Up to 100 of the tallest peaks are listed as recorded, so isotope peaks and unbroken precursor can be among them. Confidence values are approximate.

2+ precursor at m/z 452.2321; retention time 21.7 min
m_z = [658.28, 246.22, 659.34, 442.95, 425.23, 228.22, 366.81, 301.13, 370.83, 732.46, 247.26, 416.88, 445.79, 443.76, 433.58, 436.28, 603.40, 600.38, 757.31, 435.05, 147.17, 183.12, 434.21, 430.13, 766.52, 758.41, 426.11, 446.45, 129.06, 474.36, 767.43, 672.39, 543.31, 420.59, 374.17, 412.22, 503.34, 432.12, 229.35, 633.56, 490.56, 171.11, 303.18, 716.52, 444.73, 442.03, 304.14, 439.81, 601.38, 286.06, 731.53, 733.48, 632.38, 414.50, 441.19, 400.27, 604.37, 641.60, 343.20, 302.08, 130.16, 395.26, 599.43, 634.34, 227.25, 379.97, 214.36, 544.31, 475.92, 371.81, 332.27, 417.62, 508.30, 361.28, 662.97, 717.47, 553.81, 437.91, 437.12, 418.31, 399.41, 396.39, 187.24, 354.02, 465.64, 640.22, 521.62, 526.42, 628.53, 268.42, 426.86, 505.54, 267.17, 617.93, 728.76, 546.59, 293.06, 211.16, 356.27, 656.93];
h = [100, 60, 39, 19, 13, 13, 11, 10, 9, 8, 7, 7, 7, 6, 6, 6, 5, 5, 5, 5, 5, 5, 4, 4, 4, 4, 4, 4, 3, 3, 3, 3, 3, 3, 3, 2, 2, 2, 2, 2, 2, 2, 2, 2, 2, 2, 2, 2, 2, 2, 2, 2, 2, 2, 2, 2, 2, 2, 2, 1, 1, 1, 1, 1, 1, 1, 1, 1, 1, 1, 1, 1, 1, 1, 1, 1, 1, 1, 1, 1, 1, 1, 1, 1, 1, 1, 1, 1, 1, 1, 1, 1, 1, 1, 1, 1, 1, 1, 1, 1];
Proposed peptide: HYEIDVK (99%)
Modified residues: none
Elemental formula: C41H62N10O13
Monoisotopic mass: 902.4498 Da
Mass error: -0.1 ppm
Bond coverage: 6 of 6
From protein: Bifunctional protein FolD (folD, A0AAC9QSF5)
Residues: 152-158
Residues whose order the peaks leave open: none
Interpreted peaks:
b5: 658.28
y2: 246.22
b5 isotope: 659.34
parent-H2O^2+: 442.95
y2-H2O: 228.22
b2: 301.13
y5: 603.40
b6: 757.31
y1: 147.17
b3: 430.13
y6: 766.52
y1-H2O: 129.06
y4: 474.36
b4: 543.31
b3-H2O: 412.22
y5 isotope: 604.37
b4 isotope: 544.31

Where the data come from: The sample derives from Eubacterium limosum. Proteome of Eubacterium limosum grown on gamma-butyrobetaine to identify enzymes for its demethylation. Four biological replicate cultures were analyzed; comparison to lactate-grown cells comes from earlier datasets. Cells lysed (RIPA, urea/thiourea), TCA precipitated, reduced, alkylated, trypsin digested; online 2D LC (high-pH C18 in 8 fractions, then low-pH C18) on Orbitrap Fusion, data-dependent MS/MS. Conditions of this sample: strain: ATCC 8486; genome: CP019962.1; material: cells; treatment: gamma-butyrobetaine as growth substrate; dose: 50 mM; medium: defined anaerobic low salt medium. Digested with trypsin. Instrument: Orbitrap Fusion. Fragment m/z values are accurate only to about 0.5.